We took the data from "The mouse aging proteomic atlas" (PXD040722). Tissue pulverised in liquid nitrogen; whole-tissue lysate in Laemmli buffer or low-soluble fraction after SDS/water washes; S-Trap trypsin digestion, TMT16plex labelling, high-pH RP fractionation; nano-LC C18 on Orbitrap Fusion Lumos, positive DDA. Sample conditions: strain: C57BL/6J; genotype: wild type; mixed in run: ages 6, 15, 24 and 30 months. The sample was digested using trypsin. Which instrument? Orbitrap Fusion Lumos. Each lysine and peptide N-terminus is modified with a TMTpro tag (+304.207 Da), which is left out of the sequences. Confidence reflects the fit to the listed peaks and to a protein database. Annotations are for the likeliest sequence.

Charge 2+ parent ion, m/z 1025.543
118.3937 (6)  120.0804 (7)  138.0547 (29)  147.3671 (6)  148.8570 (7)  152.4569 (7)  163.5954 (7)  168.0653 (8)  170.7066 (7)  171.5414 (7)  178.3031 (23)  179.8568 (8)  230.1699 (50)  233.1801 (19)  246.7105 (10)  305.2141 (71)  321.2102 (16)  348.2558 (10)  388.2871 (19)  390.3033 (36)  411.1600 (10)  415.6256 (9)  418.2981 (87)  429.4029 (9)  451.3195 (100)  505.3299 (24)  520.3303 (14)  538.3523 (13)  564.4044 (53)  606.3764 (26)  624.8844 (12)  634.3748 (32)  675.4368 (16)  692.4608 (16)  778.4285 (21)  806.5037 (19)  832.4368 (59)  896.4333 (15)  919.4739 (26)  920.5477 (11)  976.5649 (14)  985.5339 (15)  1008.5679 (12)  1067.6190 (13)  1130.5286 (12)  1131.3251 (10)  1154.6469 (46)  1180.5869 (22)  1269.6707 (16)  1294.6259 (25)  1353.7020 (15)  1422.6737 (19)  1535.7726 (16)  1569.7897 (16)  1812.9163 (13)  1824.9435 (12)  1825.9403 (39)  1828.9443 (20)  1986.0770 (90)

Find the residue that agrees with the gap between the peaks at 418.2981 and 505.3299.
They sit 87.0318 apart, and that matches serine (S) (residue mass 87.0320).

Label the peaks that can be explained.
451.3195 y1 +K, 564.4044 y2 +L, 692.4608 y3 +Q, 806.5037 y4 +N, 920.5477 y5 +N, 1067.6190 y6 +F, 1154.6469 y7 +S, 1269.6707 y8 +D, 418.2981 b1 +L, 505.3299 b2 +S, 634.3748 b3 +E, 896.4333 b5 +M[Oxidation]D, 1130.5286 b7 +SF, 675.4368 y3-NH3, 832.4368 b5-CH4SO, 919.4739 b6-CH4SO, 1180.5869 b8-CH4SO, 1294.6259 b9-CH4SO, 1422.6737 b10-CH4SO, 1535.7726 b11-CH4SO, 390.3033 a1, 606.3764 a3, 120.0804 Imm-F, 305.2141 tag ion

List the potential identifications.
LSEM[Oxidation]DSFNNQLK, 0.99